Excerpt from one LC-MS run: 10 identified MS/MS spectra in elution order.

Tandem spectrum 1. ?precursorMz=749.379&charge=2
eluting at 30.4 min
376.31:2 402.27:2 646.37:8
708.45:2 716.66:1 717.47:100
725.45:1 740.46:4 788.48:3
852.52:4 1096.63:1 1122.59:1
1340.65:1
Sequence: (+229.16)-GDEDSLM(+15.99)EK(+229.16)
Match confidence: 90%
Annotated peaks:
* 376.31 = y1
* 852.52 = y5
* 1096.63 = y7
* 402.27 = b2
* 646.37 = b4
* 1122.59 = b8
* 740.46 = prec-H2O 2+

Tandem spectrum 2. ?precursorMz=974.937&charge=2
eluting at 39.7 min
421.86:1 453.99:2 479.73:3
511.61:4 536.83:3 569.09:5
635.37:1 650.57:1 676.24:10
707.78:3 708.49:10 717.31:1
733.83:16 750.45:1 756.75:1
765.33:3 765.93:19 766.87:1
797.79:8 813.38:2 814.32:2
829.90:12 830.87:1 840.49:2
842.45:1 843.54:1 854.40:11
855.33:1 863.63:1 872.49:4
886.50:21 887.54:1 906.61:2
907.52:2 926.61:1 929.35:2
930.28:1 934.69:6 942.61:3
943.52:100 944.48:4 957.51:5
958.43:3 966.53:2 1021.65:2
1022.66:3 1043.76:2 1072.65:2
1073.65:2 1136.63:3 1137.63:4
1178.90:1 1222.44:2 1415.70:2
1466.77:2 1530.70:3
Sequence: (+229.16)-GM(+15.99)K(+229.16)DDDYDDQLC(+57.02)
Match confidence: 90%
Annotated peaks:
* 906.61 = b4
* 1021.65 = b5
* 1136.63 = b6
* 707.78 = b8 2+
* 765.33 = b9 2+

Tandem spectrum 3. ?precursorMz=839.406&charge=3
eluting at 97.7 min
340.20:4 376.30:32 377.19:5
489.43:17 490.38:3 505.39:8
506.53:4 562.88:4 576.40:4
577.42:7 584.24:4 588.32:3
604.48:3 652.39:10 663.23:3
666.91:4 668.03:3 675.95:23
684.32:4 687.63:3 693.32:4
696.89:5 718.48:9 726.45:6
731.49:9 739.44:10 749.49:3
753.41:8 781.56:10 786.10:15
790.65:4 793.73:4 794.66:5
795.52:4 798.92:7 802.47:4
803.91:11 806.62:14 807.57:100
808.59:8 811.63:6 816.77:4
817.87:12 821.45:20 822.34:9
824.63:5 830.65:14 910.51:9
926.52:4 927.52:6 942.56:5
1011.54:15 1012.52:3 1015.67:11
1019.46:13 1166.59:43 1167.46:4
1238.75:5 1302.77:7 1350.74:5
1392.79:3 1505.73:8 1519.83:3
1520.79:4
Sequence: (+229.16)-LTDSEDEFPEITEEM(+15.99)EK(+229.16)
Match confidence: 99%
Annotated peaks:
* 376.30 = y1
* 505.39 = y2
* 652.39 = y3
* 781.56 = y4
* 910.51 = y5
* 1011.54 = y6
* 562.88 = y7 2+
* 1350.74 = y9
* 675.95 = y9 2+
* 749.49 = y10 2+
* 1019.46 = b7
* 1166.59 = b8
* 1392.79 = b10
* 696.89 = b10 2+
* 1505.73 = b11
* 753.41 = b11 2+
* 803.91 = b12 2+
* 666.91 = y9-H2O 2+
* 377.19 = y1 M+1
* 1012.52 = y6 M+1
* 1167.46 = b8 M+1

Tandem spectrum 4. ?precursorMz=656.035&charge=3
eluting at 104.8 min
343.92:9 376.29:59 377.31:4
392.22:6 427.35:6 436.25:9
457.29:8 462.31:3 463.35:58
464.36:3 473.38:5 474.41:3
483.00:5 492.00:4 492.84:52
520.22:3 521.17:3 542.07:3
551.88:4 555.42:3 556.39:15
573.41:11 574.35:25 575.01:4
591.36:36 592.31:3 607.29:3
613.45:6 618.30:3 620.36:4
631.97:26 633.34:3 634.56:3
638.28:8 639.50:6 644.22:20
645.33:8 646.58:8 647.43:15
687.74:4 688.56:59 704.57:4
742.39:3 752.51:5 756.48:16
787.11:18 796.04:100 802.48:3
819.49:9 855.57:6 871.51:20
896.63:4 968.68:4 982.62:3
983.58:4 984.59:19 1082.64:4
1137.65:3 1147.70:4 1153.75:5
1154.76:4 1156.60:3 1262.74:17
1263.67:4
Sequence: (+229.16)-GVQVEEIYDLQSK(+229.16)
Match confidence: 99%
Annotated peaks:
* 376.29 = y1
* 463.35 = y2
* 591.36 = y3
* 704.57 = y4
* 819.49 = y5
* 982.62 = y6
* 492.00 = y6 2+
* 613.45 = b4
* 742.39 = b5
* 871.51 = b6
* 436.25 = b6 2+
* 984.59 = b7
* 492.84 = b7 2+
* 1147.70 = b8
* 1262.74 = b9
* 631.97 = b9 2+
* 688.56 = b10 2+
* 752.51 = b11 2+
* 796.04 = b12 2+
* 573.41 = y3-H2O
* 802.48 = y5-NH3
* 787.11 = b12-H2O 2+
* 574.35 = b8 2+ or y3-NH3
* 377.31 = y1 M+1
* 464.36 = y2 M+1
* 592.31 = y3 M+1
* 1263.67 = b9 M+1

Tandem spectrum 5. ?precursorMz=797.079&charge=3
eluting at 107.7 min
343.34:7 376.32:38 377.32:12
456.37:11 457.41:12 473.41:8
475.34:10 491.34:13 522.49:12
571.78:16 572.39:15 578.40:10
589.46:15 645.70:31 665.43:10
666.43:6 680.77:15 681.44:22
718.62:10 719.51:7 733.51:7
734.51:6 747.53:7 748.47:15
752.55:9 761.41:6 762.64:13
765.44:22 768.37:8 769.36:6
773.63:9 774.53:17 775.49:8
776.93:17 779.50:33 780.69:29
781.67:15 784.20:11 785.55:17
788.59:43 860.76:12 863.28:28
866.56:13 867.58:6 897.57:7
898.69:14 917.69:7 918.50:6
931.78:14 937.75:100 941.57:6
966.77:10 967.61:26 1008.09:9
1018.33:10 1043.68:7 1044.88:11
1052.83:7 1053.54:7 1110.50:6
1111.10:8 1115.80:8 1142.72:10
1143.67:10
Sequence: (+229.16)-GGIGAQC(+57.02)GLVFAYNSSSDK(+229.16)
Match confidence: 90%
Annotated peaks:
* 376.32 = y1
* 491.34 = y2
* 578.40 = y3
* 665.43 = y4
* 752.55 = y5
* 866.56 = y6
* 457.41 = b3
* 1043.68 = b9
* 522.49 = b9 2+
* 1142.72 = b10
* 571.78 = b10 2+
* 645.70 = b11 2+
* 680.77 = b12 2+
* 762.64 = b13 2+
* 863.28 = b15 2+
* 473.41 = y2-H2O
* 897.57 = b16-H2O 2+
* 377.32 = y1 M+1
* 666.43 = y4 M+1
* 867.58 = y6 M+1

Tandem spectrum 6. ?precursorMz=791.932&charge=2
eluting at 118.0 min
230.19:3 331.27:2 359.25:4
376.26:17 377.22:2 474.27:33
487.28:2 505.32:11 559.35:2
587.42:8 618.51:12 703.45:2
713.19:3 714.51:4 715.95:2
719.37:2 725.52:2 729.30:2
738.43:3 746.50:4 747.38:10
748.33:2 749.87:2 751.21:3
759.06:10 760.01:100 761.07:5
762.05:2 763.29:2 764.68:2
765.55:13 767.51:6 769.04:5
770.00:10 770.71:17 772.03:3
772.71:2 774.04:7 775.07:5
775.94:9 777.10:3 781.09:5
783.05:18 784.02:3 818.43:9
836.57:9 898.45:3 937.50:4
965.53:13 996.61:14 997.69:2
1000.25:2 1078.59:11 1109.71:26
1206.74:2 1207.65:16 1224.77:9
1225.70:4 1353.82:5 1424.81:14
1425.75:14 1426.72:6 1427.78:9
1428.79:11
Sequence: (+229.16)-EDIC(+57.02)AFIEK(+229.16)
Match confidence: 99%
Annotated peaks:
* 376.26 = y1
* 505.32 = y2
* 618.51 = y3
* 765.55 = y4
* 836.57 = y5
* 996.61 = y6
* 1109.71 = y7
* 1224.77 = y8
* 359.25 = b1
* 474.27 = b2
* 587.42 = b3
* 747.38 = b4
* 818.43 = b5
* 965.53 = b6
* 1078.59 = b7
* 1207.65 = b8
* 487.28 = y2-H2O
* 1206.74 = y8-H2O
* 331.27 = a1
* 559.35 = a3
* 719.37 = a4
* 937.50 = a6
* 783.05 = prec-H2O 2+
* 377.22 = y1 M+1
* 748.33 = b4 M+1
* 997.69 = y6 M+1
* 1225.70 = y8 M+1

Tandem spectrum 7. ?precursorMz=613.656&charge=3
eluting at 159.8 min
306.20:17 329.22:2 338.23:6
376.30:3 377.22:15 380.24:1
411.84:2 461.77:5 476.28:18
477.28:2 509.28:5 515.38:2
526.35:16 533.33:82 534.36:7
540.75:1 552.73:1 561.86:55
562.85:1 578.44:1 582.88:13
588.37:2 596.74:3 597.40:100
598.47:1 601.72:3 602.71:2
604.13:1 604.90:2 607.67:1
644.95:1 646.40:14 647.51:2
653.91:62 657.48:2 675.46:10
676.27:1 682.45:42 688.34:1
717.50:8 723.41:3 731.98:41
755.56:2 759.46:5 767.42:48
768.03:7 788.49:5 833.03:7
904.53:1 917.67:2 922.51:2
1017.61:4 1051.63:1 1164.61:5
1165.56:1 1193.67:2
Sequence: (+229.16)-ETVEAYEAALGVAMR
Match confidence: 99%
Annotated peaks:
* 306.20 = y2
* 377.22 = y3
* 476.28 = y4
* 533.33 = y5
* 646.40 = y6
* 717.50 = y7
* 788.49 = y8
* 759.46 = b5
* 461.77 = b6 2+
* 526.35 = b7 2+
* 561.86 = b8 2+
* 1193.67 = b9
* 597.40 = b9 2+
* 653.91 = b10 2+
* 682.45 = b11 2+
* 731.98 = b12 2+
* 767.42 = b13 2+
* 833.03 = b14 2+
* 588.37 = b9-H2O 2+
* 477.28 = y4 M+1
* 534.36 = y5 M+1
* 647.51 = y6 M+1

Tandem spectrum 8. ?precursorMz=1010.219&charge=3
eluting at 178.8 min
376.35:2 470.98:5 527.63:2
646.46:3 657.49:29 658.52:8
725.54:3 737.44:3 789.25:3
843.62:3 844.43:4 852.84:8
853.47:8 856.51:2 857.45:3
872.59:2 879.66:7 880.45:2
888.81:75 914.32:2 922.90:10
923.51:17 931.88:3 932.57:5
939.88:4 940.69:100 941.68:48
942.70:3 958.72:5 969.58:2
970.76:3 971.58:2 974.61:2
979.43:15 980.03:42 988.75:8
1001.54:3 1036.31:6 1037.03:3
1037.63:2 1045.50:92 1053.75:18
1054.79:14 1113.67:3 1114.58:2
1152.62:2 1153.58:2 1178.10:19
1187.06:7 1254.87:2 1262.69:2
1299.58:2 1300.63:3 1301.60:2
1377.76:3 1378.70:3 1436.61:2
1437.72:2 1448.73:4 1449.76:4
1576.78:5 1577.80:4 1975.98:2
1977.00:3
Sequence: (+229.16)-VIQNSTEC(+57.02)TDAQQASLLPSVPALK(+229.16)
Match confidence: 90%
Annotated peaks:
* 376.35 = y1
* 657.49 = y4
* 843.62 = y6
* 940.69 = y7
* 470.98 = y7 2+
* 1053.75 = y8
* 527.63 = y8 2+
* 872.59 = b6
* 1001.54 = b7
* 1262.69 = b9
* 1377.76 = b10
* 1448.73 = b11
* 1576.78 = b12
* 789.25 = b12 2+
* 888.81 = b14 2+
* 931.88 = b15 2+
* 1975.98 = b16
* 988.75 = b16 2+
* 1045.50 = b17 2+
* 879.66 = b14-H2O 2+
* 922.90 = b15-H2O 2+
* 979.43 = b16-H2O 2+
* 658.52 = y4 M+1
* 941.68 = y7 M+1
* 1054.79 = y8 M+1
* 1378.70 = b10 M+1
* 1449.76 = b11 M+1
* 1577.80 = b12 M+1
* 1977.00 = b16 M+1

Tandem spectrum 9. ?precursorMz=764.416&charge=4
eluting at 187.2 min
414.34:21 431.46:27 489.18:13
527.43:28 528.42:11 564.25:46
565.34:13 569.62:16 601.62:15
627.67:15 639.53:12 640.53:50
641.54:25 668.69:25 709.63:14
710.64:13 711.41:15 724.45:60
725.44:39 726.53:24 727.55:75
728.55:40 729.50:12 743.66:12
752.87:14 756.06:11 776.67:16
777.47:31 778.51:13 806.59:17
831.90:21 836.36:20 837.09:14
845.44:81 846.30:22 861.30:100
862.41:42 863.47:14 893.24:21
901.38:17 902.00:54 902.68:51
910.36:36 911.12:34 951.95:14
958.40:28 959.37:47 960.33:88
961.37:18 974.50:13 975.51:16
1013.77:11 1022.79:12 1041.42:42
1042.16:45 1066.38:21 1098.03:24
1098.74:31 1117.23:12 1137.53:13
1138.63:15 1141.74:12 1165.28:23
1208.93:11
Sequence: (+229.16)-LAIISPTSQILHTDVVYLHC(+57.02)GQGFR
Match confidence: 99%
Annotated peaks:
* 564.25 = y5
* 724.45 = y6
* 861.30 = y7
* 431.46 = y7 2+
* 974.50 = y8
* 1137.53 = y9
* 776.67 = y13 2+
* 601.62 = y15 3+
* 958.40 = y16 2+
* 414.34 = b2
* 527.43 = b3
* 640.53 = b4
* 727.55 = b5
* 752.87 = b12 2+
* 910.36 = b15 2+
* 959.37 = b16 2+
* 1041.42 = b17 2+
* 1098.03 = b18 2+
* 709.63 = b5-H2O
* 806.59 = b6-H2O
* 743.66 = b12-H2O 2+
* 528.42 = b3 M+1
* 565.34 = y5 M+1
* 641.54 = b4 M+1
* 728.55 = b5 M+1
* 862.41 = y7 M+1

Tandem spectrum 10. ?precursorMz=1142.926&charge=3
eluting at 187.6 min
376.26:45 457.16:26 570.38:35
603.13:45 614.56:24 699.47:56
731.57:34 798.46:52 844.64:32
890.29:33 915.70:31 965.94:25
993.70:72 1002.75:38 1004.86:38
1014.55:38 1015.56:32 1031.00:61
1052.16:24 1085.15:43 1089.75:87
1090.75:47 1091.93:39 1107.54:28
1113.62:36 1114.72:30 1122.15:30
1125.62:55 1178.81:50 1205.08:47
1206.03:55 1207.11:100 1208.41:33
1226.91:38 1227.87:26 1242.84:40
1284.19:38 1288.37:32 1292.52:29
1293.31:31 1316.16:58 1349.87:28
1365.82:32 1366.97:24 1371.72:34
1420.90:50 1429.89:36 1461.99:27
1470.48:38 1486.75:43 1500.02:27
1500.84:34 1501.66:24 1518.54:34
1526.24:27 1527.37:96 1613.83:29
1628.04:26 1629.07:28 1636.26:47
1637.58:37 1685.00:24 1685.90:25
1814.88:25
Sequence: (+229.16)-NLLEVSEVEQELAC(+57.02)QNDHSSALQNIK(+229.16)
Match confidence: 99%
Annotated peaks:
* 376.26 = y1
* 731.57 = y4
* 844.64 = y5
* 915.70 = y6
* 1002.75 = y7
* 1089.75 = y8
* 1226.91 = y9
* 1814.88 = y14
* 1207.11 = y19 2+
* 457.16 = b2
* 570.38 = b3
* 699.47 = b4
* 798.46 = b5
* 1014.55 = b7
* 1113.62 = b8
* 1242.84 = b9
* 1500.02 = b11
* 1292.52 = b21 2+
* 1526.24 = b25 2+
* 1090.75 = y8 M+1
* 1114.72 = b8 M+1
* 1227.87 = y9 M+1

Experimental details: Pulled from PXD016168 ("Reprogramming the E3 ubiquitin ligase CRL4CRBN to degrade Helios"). Sample species: Homo sapiens. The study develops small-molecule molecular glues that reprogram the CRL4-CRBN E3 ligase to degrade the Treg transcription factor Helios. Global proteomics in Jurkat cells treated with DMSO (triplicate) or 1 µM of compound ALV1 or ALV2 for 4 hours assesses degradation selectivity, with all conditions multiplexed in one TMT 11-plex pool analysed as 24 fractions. Digest: trypsin. The measurements used Orbitrap Fusion Lumos as the mass spectrometer and CID for fragmentation. Expect fragment mass errors of up to 0.5 m/z.